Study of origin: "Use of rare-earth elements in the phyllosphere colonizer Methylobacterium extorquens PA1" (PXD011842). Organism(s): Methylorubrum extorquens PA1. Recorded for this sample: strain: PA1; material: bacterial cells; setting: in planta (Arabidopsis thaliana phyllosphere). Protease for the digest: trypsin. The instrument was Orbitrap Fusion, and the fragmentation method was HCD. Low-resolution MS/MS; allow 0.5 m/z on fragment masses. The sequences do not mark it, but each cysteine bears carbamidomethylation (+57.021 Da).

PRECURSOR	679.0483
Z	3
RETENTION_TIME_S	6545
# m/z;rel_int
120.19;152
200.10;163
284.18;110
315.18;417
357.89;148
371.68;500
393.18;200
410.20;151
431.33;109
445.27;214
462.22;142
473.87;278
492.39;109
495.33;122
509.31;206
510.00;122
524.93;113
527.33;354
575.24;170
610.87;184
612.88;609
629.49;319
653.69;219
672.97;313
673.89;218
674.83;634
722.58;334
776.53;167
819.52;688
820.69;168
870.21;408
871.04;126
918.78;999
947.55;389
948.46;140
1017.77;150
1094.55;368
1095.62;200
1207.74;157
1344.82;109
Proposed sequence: [+43.0058]-GVPPVVVHLFGAPFITWR
ID confidence: high, 85%
Close rivals: something else - very low, 15%
Monoisotopic mass: 2034.1203 Da
Mass error: +1.3 ppm
Explained intensity: 55%
Bonds covered: 10 of 17
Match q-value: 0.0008
Residues whose order the peaks leave open: G1-V2, P4-V6, G11-A12, P13-F14, T16-R18
Peak labels: y3 +TWR = 462.22, y4 +I = 575.24, y6 +PF = 819.52, y6^2+ = 410.20, y8 +GA = 947.55, y9 +F = 1094.55, y10 +L = 1207.74, y11 +H = 1344.82, y11^2+ = 672.97, y12^2+ +V = 722.58, y15^2+ +PVV = 870.21, y16^2+ +P = 918.78, y16^3+ = 612.88, b2 +[+43.0058]-GV = 200.10, y3-NH3 = 445.27, imm(F) = 120.19, y6 isotope = 820.69, y8 isotope = 948.46, y9 isotope = 1095.62